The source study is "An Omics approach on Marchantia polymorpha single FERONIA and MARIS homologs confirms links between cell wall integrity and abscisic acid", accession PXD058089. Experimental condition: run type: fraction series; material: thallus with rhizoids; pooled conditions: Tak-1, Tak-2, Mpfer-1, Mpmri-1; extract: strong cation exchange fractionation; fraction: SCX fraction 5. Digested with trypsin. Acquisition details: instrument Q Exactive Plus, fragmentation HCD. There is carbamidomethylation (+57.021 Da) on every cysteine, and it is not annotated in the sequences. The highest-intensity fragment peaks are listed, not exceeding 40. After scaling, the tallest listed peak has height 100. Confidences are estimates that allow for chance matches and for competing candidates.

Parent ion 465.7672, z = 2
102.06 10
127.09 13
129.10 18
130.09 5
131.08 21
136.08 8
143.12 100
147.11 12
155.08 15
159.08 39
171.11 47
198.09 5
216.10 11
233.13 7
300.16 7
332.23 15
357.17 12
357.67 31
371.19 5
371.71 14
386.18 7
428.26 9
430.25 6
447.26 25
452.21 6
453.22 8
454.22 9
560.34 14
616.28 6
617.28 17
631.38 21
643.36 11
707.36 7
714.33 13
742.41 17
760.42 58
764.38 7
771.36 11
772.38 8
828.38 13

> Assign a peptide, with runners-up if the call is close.
AVEALN[Deamidated]GKK (high)

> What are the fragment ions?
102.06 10 imm(E)
127.09 13 unknown
129.10 18 y1-H2O
130.09 5 y1-NH3
131.08 21 unknown
136.08 8 unknown
143.12 100 a2
147.11 12 y1
155.08 15 unknown
159.08 39 unknown
171.11 47 b2
198.09 5 unknown
216.10 11 unknown
233.13 7 unknown
300.16 7 b3
332.23 15 y3
357.17 12 unknown
357.67 31 unknown
371.19 5 b4
371.71 14 y7-H2O²⁺
386.18 7 unknown
428.26 9 unknown
430.25 6 y8²⁺
447.26 25 y4
452.21 6 unknown
453.22 8 unknown
454.22 9 unknown
560.34 14 y5
616.28 6 unknown
617.28 17 unknown
631.38 21 y6
643.36 11 unknown
707.36 7 unknown
714.33 13 unknown
742.41 17 y7-H2O
760.42 58 y7
764.38 7 unknown
771.36 11 unknown
772.38 8 unknown
828.38 13 unknown

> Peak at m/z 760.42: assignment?
What appears at m/z 760.42 is y7, namely the last 7 residues (EALNGKK), charge 1+.